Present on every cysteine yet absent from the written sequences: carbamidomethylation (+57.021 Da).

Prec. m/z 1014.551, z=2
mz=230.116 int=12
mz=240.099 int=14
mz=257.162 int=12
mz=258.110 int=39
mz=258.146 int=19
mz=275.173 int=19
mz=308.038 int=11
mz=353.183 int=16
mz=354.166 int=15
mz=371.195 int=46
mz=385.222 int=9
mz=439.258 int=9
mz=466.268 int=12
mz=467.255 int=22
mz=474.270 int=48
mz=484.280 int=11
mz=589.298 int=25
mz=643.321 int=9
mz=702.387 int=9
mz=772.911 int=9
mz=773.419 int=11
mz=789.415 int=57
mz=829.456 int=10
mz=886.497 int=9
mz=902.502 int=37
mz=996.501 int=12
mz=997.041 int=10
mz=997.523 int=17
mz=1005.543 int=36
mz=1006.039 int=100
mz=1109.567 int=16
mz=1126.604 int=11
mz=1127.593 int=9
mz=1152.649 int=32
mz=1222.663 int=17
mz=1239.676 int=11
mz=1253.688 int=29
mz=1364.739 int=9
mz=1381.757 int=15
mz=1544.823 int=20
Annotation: 275.17 y2 +QK | 474.27 y4 +AQ | 589.30 y5 +D | 702.39 y6 +L | 789.42 y7 +S | 902.50 y8 +I | 1152.65 y10 +HL | 1253.69 y11 +T | 1381.76 y12 +Q | 1544.82 y13 +Y | 772.91 y13^2+ | 829.46 y14^2+ +L | 258.11 b2 +QE | 371.20 b3 +I | 484.28 b4 +L | 1126.60 b9 | 1239.68 b10 +I | 257.16 y2-H2O | 258.15 y2-NH3 | 385.22 y3-H2O | 1364.74 y12-NH3 | 240.10 b2-H2O | 353.18 b3-H2O | 354.17 b3-NH3 | 466.27 b4-H2O | 467.26 b4-NH3 | 1109.57 b9-NH3 | 1222.66 b10-NH3 | 230.12 a2 | 1005.54 precursor-H2O^2+ | 1006.04 precursor-NH3^2+ | 773.42 y13^2+ M+1
Leading candidate: QEILYQTHLISLDAQQK
Probability correct: 0.99
Elemental formula: C90H146N24O29
Bond coverage: 12 of 16
From protein: Deuterosome assembly protein 1 (DEUP1, Q05D60)
Taxon: Homo sapiens
Observed mass: 2027.087 Da
Order taken from the database: Q1-E2, H8-L9, A14-Q15, Q16-K17

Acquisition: Taxonomy: Homo sapiens. Digestion: trypsin. Tandem mass spectra were obtained by HCD.